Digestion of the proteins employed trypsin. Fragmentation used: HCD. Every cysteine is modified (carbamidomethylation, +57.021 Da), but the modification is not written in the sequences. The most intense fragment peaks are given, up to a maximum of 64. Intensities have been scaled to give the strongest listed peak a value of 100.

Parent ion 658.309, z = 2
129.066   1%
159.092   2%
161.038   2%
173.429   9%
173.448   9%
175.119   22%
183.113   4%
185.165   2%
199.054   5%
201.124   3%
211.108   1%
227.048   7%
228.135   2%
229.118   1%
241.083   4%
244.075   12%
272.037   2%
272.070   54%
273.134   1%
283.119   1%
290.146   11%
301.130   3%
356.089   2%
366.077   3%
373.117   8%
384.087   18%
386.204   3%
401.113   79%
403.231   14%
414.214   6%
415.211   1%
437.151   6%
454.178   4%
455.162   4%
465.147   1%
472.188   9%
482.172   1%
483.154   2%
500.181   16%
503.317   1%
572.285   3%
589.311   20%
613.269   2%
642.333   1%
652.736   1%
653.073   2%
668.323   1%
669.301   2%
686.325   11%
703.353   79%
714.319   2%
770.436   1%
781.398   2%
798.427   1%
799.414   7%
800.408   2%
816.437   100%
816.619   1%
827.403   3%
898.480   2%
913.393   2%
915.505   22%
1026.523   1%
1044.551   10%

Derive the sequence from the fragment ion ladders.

The uncharged mass of the precursor at m/z 658.309 (2+) is 1314.603 Da.

Here is the y series, read from the C-terminus and starting from water plus a proton (19.018):
y1 175.119: +156.101 = R
y2 290.146: +115.027 = D
y3 403.231: +113.085 = L/I
y4 589.311: +186.080 = W
y5 703.353: +114.042 = N
y6 816.437: +113.084 = L/I
y7 915.505: +99.068 = V
y8 1044.551: +129.046 = E
Interval from the last y ion to the full peptide (MH+): 271.06 = a gap (residues unknown)

b series (read from the N-terminus; start 1.007, a proton):
b? 272.070: +271.063 = a gap (residues unknown)
b? 401.113: +129.043 = E
b? 500.181: +99.068 = V
b? 613.269: +113.088 = L/I
b? 913.393: +300.124 = a gap, perhaps H + Y, or N + W
Gap from the last b ion to MH+ - H2O: 384.21 = a gap (residues unknown)

Result: <gap 271.063>EVLNWLDR, incomplete where a mass is shown. Leu and Ile weigh the same, so both are written L.

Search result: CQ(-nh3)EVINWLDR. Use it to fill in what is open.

The gap of 271.063 is C(cam)Q(-nh3), calculated 271.063.
The peptide's calculated mass is 1314.603 Da.

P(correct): 0.90
Labelled peaks: 175.119 -> y1; 290.146 -> y2; 403.231 -> y3; 589.311 -> y4; 703.353 -> y5; 816.437 -> y6; 915.505 -> y7; 1044.551 -> y8; 272.070 -> b2; 401.113 -> b3; 500.181 -> b4; 613.269 -> b5; 913.393 -> b7; 386.204 -> y3-NH3; 572.285 -> y4-NH3; 686.325 -> y5-NH3; 798.427 -> y6-H2O; 799.414 -> y6-NH3; 898.480 -> y7-NH3; 384.087 -> b3-NH3; 482.172 -> b4-H2O; 483.154 -> b4-NH3; 244.075 -> a2; 373.117 -> a3; 472.188 -> a4; 201.124 -> internal EV-CO; 211.108 -> internal EV-H2O; 228.135 -> internal IN; 229.118 -> internal EV; 241.083 -> internal Q(-nh3)E; 273.134 -> internal NW-CO; 301.130 -> internal NW; 414.214 -> internal INW; 159.092 -> immonium W